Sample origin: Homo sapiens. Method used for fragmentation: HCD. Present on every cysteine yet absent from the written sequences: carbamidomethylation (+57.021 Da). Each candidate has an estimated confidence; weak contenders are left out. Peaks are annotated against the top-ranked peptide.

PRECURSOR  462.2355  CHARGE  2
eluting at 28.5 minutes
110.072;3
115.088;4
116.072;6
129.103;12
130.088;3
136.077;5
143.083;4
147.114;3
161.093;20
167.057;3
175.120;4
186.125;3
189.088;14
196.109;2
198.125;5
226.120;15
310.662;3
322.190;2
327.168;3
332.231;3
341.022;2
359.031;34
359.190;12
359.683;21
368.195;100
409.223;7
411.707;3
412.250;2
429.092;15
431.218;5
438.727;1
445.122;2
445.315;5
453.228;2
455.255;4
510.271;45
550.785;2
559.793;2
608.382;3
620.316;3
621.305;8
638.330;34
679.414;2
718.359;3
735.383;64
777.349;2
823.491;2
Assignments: a2+ (161.093) | y1+ (175.120) | b2+ (189.088) | internal PQ-CO (198.125) | internal PQ (226.120) | y5-H2O++ (310.662) | y2+ (322.190) | internal PQT (327.168) | y6-H2O++ (359.190) | y6-NH3++ (359.683) | y6++ (368.195) | y3+ (409.223) | y7++ (411.707) | p-H2O++ (453.228) | y4+ (510.271) | y5-H2O+ (620.316) | y5-NH3+ (621.305) | y5+ (638.330) | y6-NH3+ (718.359) | y6+ (735.383)
Assignment: TSPQTSFR
Estimated confidence: 0.99
Chemical formula: C39H62N12O14
Calculated monoisotopic mass: 922.4508 Da
Precursor mass error: +6.1 ppm
Species: Homo sapiens
Order not shown by the fragments: none